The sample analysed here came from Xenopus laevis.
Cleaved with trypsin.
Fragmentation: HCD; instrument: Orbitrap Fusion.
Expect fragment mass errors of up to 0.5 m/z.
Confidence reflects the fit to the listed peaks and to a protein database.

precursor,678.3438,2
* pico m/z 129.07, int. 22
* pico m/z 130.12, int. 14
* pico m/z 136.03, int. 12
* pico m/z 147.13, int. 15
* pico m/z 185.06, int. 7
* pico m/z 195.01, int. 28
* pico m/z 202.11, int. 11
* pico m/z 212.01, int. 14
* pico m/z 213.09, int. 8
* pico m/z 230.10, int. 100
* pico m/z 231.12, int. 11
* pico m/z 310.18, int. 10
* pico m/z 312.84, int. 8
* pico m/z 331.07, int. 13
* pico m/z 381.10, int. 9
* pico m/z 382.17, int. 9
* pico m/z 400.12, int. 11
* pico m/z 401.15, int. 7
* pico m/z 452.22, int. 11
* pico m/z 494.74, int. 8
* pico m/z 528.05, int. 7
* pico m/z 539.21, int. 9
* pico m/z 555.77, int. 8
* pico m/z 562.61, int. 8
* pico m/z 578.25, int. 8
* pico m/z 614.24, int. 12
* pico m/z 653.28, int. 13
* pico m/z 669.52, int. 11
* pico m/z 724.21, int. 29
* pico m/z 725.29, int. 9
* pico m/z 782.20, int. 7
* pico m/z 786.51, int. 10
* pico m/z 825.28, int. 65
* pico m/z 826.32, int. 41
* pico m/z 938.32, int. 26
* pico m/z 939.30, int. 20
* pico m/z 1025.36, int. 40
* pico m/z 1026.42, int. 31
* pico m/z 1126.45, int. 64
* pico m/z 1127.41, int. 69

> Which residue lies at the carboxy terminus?
Lysine [K].

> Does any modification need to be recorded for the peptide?
Modifications to report: none.

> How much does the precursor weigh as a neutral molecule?
Neutral mass: 1354.673 Da; formula: (m/z − 1.00728) × 2.

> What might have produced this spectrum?
TQTSITANSAAYK, 0.99

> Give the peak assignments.
  129.07 y1-H2O
  136.03 immonium Y
  147.13 y1
  202.11 a2
  212.01 b2-H2O
  230.10 b2
  310.18 y2
  312.84 b3-H2O
  331.07 b3
  381.10 y3
  400.12 b4-H2O
  452.22 y4
  539.21 y5
  614.24 b6-H2O
  653.28 y6
  669.52 parent-H2O^2+
  724.21 y7
  725.29 y7 isotope
  825.28 y8
  826.32 y8 isotope
  938.32 y9
  939.30 y9 isotope
  1025.36 y10
  1026.42 y10 isotope
  1126.45 y11

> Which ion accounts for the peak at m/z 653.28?
m/z 653.28 corresponds to y6, i.e. the last 6 residues (NSAAYK), charge 1+.